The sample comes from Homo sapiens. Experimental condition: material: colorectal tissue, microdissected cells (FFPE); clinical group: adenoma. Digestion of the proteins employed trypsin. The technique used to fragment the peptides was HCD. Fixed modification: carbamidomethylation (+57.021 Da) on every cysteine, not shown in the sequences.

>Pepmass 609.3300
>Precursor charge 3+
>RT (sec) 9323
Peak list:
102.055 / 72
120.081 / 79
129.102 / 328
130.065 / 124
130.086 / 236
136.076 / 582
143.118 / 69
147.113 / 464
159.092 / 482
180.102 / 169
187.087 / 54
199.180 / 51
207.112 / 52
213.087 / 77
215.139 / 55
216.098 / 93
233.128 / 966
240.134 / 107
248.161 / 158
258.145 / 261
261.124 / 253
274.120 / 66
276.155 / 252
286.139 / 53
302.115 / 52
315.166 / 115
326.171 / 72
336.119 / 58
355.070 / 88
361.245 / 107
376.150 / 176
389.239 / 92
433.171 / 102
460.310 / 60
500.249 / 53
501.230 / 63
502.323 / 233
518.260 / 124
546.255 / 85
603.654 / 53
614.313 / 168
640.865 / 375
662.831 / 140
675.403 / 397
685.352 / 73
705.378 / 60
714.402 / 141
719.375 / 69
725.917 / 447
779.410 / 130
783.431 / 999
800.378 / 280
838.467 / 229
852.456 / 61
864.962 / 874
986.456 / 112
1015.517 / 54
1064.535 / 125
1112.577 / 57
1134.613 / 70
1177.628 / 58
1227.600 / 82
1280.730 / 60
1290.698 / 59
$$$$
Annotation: 102.055 is imm E | 129.102 is y1-H2O | 130.086 is y1-NH3 | 136.076 is imm Y | 147.113 is y1 | 213.087 is int(PD) | 233.128 is a2 | 258.145 is y2-H2O | 261.124 is b2 | 276.155 is y2 | 286.139 is int(DGI) | 326.171 is int(IPD) | 336.119 is int(YDG) | 376.150 is b3 | 389.239 is y3 | 433.171 is b4 | 500.249 is b9²⁺ | 502.323 is y4 | 518.260 is a5 | 546.255 is b5 | 603.654 is p-NH3³⁺ | 640.865 is y11²⁺ | 662.831 is b12²⁺ | 714.402 is y6 | 719.375 is b13²⁺ | 725.917 is y13²⁺ | 783.431 is y14²⁺ | 864.962 is y15²⁺ | 1112.577 is b10 | 1280.730 is y11
Sequence: PYDGIPAREIPDLLEK [confident]
PTMs: none
Chemical formula: C83H132N20O26
Calculated mass: 1824.9622 Da
Precursor mass error: +3.3 ppm
Explained intensity: 66%
Cleavages seen: 11 of 15
From protein: Receptor tyrosine-protein kinase erbB-2 (ERBB2, P04626)